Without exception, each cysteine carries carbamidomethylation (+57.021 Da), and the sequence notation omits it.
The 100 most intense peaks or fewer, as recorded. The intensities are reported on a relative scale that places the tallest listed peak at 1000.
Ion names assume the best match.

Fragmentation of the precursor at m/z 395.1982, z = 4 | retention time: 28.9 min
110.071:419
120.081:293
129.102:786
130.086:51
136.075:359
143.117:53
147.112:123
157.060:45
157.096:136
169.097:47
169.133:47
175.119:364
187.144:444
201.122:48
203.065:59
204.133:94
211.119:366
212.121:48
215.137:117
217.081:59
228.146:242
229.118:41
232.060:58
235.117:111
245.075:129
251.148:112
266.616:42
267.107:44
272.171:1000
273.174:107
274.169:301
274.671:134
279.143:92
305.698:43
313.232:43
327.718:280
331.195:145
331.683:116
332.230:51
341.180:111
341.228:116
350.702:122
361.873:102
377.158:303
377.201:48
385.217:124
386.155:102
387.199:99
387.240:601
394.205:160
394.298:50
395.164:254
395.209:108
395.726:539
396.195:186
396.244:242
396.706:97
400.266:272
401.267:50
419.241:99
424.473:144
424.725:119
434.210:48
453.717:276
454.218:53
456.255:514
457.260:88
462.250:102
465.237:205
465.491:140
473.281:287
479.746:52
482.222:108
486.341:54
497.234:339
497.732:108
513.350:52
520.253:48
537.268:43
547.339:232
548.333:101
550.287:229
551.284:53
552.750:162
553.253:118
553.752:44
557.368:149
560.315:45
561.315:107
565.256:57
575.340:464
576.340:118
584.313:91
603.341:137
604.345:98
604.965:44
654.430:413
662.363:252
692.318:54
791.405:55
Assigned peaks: y1 +R = 175.119 | y2 +P = 272.171 | y3 +K = 400.266 | y4 +F = 547.339 | y4 2+ = 274.169 | y5 +D = 662.363 | y5 2+ = 331.683 | y6 +E = 791.405 | y7 2+ +D = 453.717 | y8 2+ +S = 497.234 | b2 +AR = 228.146 | b3 +L = 341.228 | b4 +D = 456.255 | b5 +Q = 584.313 | y6-H2O 2+ = 387.199 | y9-NH3 2+ = 552.750 | b2-NH3 = 211.119 | a3 = 313.232 | internal RLD = 385.217 | imm(F) = 120.081 | b2-NH3 iso1 = 212.121 | y2 iso1 = 273.174 | y4 2+ iso1 = 274.671 | y3 iso1 = 401.267 | y7 2+ iso1 = 454.218 | b4 iso1 = 457.260 | y8 2+ iso1 = 497.732 | y9-NH3 2+ iso1 = 553.253 | y9-NH3 2+ iso2 = 553.752
Proposed sequence: ARLDQSDEDFKPR as its M+1 isotope
Posterior probability: 0.90
Modifications: none
Formula: C66H105N21O24
Intensity explained: 36%
Protein's organism: Homo sapiens
Precursor neutral mass: 1576.764 Da (M+1 peak)

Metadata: Source species: Homo sapiens. The digest was prepared with trypsin. The data were collected using HCD fragmentation.